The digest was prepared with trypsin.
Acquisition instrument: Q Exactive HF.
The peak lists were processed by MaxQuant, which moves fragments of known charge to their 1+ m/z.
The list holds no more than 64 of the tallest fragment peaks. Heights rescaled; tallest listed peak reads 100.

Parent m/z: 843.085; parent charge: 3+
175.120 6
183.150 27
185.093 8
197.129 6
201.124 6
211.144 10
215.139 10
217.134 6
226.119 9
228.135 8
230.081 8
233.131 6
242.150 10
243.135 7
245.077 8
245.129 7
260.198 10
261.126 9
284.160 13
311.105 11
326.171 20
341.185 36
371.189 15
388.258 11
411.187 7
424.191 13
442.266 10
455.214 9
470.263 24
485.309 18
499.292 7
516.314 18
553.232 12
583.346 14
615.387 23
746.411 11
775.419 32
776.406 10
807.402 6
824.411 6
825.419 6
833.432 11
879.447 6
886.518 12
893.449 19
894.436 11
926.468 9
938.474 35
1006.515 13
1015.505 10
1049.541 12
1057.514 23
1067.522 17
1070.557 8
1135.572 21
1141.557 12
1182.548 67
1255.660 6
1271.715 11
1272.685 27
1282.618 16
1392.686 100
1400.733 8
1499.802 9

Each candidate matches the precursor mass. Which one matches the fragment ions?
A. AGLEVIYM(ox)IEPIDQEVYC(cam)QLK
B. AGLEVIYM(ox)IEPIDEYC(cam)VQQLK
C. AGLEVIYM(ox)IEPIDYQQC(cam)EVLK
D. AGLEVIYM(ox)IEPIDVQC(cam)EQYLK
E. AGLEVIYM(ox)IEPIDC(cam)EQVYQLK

Which one? B, AGLEVIYM(ox)IEPIDEYC(cam)VQQLK. Matched b and y ions by option: 13 for A, 17 for B, 13 for C, 12 for D and 13 for E.

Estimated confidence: very strong, 99%
Matched peaks: [(183.150, "int PI-CO"), (211.144, "int PI"), (215.139, "int LE-CO"), (228.135, "int VQ"), (233.131, "int M(ox)I-CO"), (242.150, "b3"), (243.135, "int LE"), (245.077, "int DE"), (260.198, "y2"), (261.126, "int M(ox)I"), (311.105, "int YM(ox)"), (326.171, "int PID"), (371.189, "b4"), (388.258, "y3"), (424.191, "int IYM(ox)"), (442.266, "a5"), (455.214, "int EPID"), (470.263, "b5"), (499.292, "y4-NH3"), (516.314, "y4"), (553.232, "int YM(ox)IE"), (583.346, "b6"), (615.387, "y5"), (746.411, "b7"), (775.419, "y6"), (893.449, "b8"), (938.474, "y7"), (1006.515, "b9"), (1067.522, "y8"), (1135.572, "b10"), (1182.548, "y9"), (1392.686, "y11")]